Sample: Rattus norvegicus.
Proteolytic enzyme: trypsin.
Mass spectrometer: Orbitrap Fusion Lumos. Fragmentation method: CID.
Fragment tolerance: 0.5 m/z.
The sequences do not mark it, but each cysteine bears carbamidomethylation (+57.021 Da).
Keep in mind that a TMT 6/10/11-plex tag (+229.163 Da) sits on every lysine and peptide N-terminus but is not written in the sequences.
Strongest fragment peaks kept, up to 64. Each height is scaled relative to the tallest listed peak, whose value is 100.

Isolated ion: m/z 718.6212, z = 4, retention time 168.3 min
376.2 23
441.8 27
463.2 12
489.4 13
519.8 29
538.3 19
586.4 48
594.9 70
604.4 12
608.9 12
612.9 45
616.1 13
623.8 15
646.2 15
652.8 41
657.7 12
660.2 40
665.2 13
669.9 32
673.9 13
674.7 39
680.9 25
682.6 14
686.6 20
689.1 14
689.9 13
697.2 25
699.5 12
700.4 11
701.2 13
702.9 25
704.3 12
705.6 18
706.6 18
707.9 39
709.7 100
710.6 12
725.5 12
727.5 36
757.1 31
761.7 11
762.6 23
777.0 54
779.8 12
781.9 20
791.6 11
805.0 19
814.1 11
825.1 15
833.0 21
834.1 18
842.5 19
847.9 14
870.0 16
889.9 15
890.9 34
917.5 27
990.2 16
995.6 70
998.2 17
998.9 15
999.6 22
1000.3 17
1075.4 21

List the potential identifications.
NSEGEAEELMVDNWRPAQPLK
ID confidence: 0.99
Other possibilities: nothing close

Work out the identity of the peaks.
376.2 -> y1 | 489.4 -> y2 | 586.4 -> y3 | 612.9 -> y8 2+ | 660.2 -> b10 2+ | 669.9 -> y9 2+ | 709.7 -> b11 2+ or y16 3+ | 727.5 -> y10 2+ | 777.0 -> y11 2+ | 842.5 -> y12 2+ | 917.5 -> b14 2+ | 995.6 -> b15 2+ | 1075.4 -> b8

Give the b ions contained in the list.
b8, b10, b14 and b15.

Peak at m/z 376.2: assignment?
Peak m/z 376.2 -> y1: the last residue (K), charge 1+.